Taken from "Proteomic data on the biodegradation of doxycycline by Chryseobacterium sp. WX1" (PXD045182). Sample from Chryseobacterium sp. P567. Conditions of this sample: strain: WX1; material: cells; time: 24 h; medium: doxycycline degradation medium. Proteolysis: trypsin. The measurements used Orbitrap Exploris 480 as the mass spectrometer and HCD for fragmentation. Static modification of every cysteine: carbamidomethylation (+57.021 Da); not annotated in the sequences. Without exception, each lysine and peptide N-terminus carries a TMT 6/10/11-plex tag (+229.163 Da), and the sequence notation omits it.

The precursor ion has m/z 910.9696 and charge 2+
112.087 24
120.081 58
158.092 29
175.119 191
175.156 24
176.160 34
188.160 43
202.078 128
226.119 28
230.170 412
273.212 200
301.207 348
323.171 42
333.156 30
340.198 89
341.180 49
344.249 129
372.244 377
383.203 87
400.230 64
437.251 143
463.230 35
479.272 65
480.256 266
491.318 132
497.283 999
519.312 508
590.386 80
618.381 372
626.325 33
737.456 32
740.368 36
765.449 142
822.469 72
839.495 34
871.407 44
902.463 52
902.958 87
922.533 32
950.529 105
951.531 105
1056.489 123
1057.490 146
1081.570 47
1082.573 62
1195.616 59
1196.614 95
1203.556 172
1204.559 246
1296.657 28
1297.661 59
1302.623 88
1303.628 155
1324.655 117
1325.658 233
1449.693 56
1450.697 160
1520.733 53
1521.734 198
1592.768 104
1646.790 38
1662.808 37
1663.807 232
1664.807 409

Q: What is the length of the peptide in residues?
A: 15 residues long.

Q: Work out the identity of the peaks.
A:
imm R-NH3 112.087
imm F 120.081
y1-NH3 158.092
y1 175.119
PGA internal 226.119
tag ion 230.170
a1 273.212
b1 301.207
PPGA internal 323.171
FGQ internal 333.156
a2 344.249
b2 372.244
y4-NH3 383.203
y4 400.230
y5-NH3 480.256
a3 491.318
y5 497.283
b3 519.312
a4 590.386
b4 618.381
y6 626.325
a5 737.456
y7 740.368
b5 765.449
b6 822.469
y8 871.407
p-NH3++ 902.463
p-NH3++ isotope 902.958
a7 922.533
b7 950.529
b7 isotope 951.531
y10 1056.489
y10 isotope 1057.490
b8 1081.570
b8 isotope 1082.573
b9 1195.616
y11 1203.556
y11 isotope 1204.559
a10 1296.657
y12 1302.623
b10 1324.655
y13 1449.693
y14 1520.733

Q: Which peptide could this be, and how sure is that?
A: AAFVFGQMNEPPGAR
Chance of being right: 99%

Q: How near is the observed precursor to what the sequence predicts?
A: We calculate m/z 910.9694, so the error is +0.2 ppm.